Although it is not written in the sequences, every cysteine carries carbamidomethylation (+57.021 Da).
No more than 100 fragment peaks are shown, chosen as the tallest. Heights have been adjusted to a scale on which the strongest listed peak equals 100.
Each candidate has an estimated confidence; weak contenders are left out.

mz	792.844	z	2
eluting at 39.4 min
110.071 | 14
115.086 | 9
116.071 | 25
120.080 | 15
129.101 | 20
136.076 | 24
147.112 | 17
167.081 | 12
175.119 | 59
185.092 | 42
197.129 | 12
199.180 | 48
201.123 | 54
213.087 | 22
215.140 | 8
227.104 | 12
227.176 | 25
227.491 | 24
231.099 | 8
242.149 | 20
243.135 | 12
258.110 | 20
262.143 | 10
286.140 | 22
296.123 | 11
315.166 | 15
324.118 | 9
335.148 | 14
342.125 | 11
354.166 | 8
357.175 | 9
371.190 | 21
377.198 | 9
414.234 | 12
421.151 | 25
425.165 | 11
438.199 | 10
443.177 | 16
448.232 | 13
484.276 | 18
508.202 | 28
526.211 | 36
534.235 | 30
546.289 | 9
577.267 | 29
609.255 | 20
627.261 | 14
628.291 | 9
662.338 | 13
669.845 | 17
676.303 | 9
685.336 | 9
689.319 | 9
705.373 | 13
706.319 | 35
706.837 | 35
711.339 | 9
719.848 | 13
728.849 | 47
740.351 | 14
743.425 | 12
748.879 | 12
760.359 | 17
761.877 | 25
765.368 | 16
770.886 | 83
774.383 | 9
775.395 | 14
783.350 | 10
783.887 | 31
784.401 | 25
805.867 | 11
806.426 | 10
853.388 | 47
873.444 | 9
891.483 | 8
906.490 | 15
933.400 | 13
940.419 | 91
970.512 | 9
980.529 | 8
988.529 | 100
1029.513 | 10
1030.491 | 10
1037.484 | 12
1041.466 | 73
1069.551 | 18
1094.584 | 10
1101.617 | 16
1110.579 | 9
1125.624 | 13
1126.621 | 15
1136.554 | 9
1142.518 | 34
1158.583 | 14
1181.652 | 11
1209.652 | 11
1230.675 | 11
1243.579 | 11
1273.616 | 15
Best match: (-17.03)-QTETTTSFEELCR, 99%
Modified residues: cyclisation to pyroglutamate on the N-terminus
Chemical formula: C65H101N17O27S
Intensity explained: 29%
Cleavages seen: 11 of 12
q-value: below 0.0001
Protein match: SPINK5 protein (SPINK5, A6QQG1)
Position in protein: 361-373
Organism: Bos taurus
Neutral mass: 1583.673 Da
Order not shown by the fragments: Q1-T2
Fragment ions: 120.080: immonium F; 175.119: y1; 185.092: a2; 213.087: b2; 324.118: b3-H2O; 335.148: y2; 342.125: b3; 425.165: b4-H2O; 443.177: b4; 448.232: y3; 526.211: b5-H2O; 577.267: y4; 627.261: b6-H2O; 706.319: y5; 853.388: y6; 940.419: y7; 1041.466: y8; 1142.518: y9; 1243.579: y10

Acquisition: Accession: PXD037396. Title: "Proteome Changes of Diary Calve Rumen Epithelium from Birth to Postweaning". Species of origin: Bos taurus. The sample: strain: Holstein; material: rumen epithelium. Digested with trypsin. Measured on Q Exactive HF (HCD).